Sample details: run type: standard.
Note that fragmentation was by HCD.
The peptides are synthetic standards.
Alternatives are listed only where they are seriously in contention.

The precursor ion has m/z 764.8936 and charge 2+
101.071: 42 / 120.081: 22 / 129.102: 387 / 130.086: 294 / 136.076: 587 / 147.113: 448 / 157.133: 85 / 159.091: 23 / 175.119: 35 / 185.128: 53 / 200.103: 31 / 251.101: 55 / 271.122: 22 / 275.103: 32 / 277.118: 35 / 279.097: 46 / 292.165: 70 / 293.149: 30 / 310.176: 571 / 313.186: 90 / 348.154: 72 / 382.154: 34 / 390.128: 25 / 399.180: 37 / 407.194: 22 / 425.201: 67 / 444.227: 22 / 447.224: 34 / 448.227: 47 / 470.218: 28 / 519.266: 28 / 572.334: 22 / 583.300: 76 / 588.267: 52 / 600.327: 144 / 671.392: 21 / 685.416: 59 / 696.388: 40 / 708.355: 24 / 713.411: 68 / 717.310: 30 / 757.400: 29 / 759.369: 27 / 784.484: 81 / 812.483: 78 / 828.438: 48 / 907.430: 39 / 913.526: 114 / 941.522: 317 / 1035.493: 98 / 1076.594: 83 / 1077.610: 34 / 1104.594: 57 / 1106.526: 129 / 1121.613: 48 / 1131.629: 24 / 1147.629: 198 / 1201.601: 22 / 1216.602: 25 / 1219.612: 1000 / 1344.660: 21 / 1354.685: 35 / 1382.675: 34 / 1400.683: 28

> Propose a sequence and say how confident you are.
IAQMRIVEYDYK (confidence 99%)

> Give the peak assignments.
147.113 -> y1 +K, 310.176 -> y2 +Y, 425.201 -> y3 +D, 588.267 -> y4 +Y, 717.310 -> y5 +E, 1216.602 -> y9, 1344.660 -> y10 +Q, 708.355 -> y11++ +A, 185.128 -> b2 +IA, 313.186 -> b3 +Q, 444.227 -> b4 +M, 600.327 -> b5 +R, 713.411 -> b6 +I, 812.483 -> b7 +V, 941.522 -> b8 +E, 1104.594 -> b9 +Y, 1219.612 -> b10 +D, 1382.675 -> b11 +Y, 129.102 -> y1-H2O, 130.086 -> y1-NH3, 292.165 -> y2-H2O, 293.149 -> y2-NH3, 407.194 -> y3-H2O, 583.300 -> b5-NH3, 696.388 -> b6-NH3, 1201.601 -> b10-H2O, 157.133 -> a2, 572.334 -> a5, 685.416 -> a6, 784.484 -> a7, 913.526 -> a8, 1076.594 -> a9, 1354.685 -> a11, 200.103 -> int(AQ), 251.101 -> int(YD-CO), 279.097 -> int(YD), 101.071 -> imm(Q), 136.076 -> imm(Y)

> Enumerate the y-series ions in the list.
y1, y2, y3, y4, y5, y9, y10 and y11.

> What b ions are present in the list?
b2, b3, b4, b5, b6, b7, b8, b9, b10 and b11.

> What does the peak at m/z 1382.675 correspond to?
The identity of the m/z 1382.675 peak is b11: the first 11 residues (IAQMRIVEYDY), charge 1+.